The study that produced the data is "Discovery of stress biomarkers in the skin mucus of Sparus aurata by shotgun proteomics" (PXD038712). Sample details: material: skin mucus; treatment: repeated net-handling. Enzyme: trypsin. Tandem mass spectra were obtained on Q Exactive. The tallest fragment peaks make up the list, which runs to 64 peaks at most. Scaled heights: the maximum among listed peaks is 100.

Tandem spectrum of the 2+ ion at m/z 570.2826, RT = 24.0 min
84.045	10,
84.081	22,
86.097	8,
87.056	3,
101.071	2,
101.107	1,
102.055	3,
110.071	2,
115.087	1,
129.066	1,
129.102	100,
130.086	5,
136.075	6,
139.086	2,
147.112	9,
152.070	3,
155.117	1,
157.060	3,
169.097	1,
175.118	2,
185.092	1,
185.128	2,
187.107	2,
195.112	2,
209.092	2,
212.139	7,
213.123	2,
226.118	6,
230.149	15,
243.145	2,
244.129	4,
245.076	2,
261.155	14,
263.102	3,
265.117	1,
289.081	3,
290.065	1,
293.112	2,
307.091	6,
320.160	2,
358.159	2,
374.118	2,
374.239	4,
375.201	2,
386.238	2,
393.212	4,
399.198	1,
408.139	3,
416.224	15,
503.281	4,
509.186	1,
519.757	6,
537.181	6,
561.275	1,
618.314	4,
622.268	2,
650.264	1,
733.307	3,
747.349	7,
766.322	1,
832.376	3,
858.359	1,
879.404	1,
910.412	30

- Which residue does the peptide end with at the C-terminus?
  That is lysine (K).

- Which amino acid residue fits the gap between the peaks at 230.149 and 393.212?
  A gap of 163.063 fits tyrosine (Y), residue mass 163.063.

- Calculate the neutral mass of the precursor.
  From (m/z − 1.00728) × 2 we get 1138.551 Da.

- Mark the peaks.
  129.102 is y1-18 | 910.412 is y7 | 84.081 is Imm-K-17 | 230.149 is b2 | 261.155 is y2 | 84.045 is Imm-E-18 | 147.112 is y1 | 86.097 is Imm-L/I | 747.349 is y6 | 212.139 is b2-18 | 537.181 is int YEDE | 519.757 is y8^2+ | 136.075 is Imm-Y | 130.086 is y1-17 | 374.239 is y3 | 393.212 is b3 | 244.129 is y2-17 | 503.281 is y4 | 102.055 is Imm-E | 408.139 is int YED | 87.056 is Imm-N | 375.201 is b3-18 | 374.118 is int EDE | 243.145 is y2-18 | 213.123 is b2-17 | 358.159 is int DEI | 766.322 is b6 | 879.404 is b7 | 101.107 is Imm-K | 561.275 is prec-18^2+

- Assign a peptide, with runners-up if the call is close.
  * TKYEDEINK, 99%

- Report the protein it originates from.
  Keratin 4 (LOC115583917, A0A671XAX9), residues 198 to 206 (other genes whose proteins hold it: 1).

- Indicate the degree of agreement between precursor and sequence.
  Expected m/z 570.2826; deviation 0.0 ppm.

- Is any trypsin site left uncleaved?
  After K2; 1 in total.